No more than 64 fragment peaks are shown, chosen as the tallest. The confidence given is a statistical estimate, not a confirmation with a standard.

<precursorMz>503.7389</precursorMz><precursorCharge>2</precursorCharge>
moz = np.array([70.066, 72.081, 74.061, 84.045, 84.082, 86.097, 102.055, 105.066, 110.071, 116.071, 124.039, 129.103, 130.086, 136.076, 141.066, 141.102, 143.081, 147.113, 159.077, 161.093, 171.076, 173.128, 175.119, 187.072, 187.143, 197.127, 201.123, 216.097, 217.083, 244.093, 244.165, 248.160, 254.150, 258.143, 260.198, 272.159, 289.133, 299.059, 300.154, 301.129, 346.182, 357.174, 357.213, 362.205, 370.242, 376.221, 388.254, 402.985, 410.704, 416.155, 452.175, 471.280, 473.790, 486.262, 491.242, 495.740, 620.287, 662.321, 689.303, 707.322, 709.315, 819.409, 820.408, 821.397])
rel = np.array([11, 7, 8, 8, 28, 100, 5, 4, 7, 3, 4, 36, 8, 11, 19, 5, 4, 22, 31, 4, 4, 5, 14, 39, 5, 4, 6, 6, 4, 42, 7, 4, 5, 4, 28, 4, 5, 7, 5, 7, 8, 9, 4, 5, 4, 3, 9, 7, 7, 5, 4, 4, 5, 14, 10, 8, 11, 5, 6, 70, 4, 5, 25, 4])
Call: GEISEENTK
Conf.: 99%
PTMs: none; Elemental formula: C40H67N11O19; Calculated mass: 1005.4615 Da; Error: +1.8 ppm; Intensity explained: 65%; Bonds covered: 7 of 8; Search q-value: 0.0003; Protein match: THO complex subunit HPR1 (HPR1, P17629); Residues: 691-699; Organism: Saccharomyces cerevisiae; Observed mass: 1005.463 Da
Peak identities:
- y1, 147.113
- y2, 248.160
- y3, 362.205
- y4, 491.242
- y5, 620.287
- y6, 707.322
- y7, 820.408
- y7^2, 410.704
- b2, 187.072
- b3, 300.154
- y1-18, 129.103
- y1-17, 130.086
- y6-18, 689.303
- a2, 159.077
- a3, 272.159
- internal IS-28, 173.128
- internal IS, 201.123
- internal NT, 216.097
- internal SE, 217.083
- internal EN, 244.093
- immonium T, 74.061
- immonium E-18, 84.045
- immonium K-17, 84.082
- immonium L/I, 86.097
- immonium E, 102.055

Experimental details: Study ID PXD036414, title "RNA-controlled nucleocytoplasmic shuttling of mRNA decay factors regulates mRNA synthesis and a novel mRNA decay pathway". The sample is from Saccharomyces cerevisiae. FLAG-tagged Xrn1 interactome affinity purified from yeast, separated by SDS-PAGE, in-gel trypsin digestion, LC-MS/MS on Q Exactive. Proteins were proteolysed with trypsin. Acquisition: HCD on Q Exactive.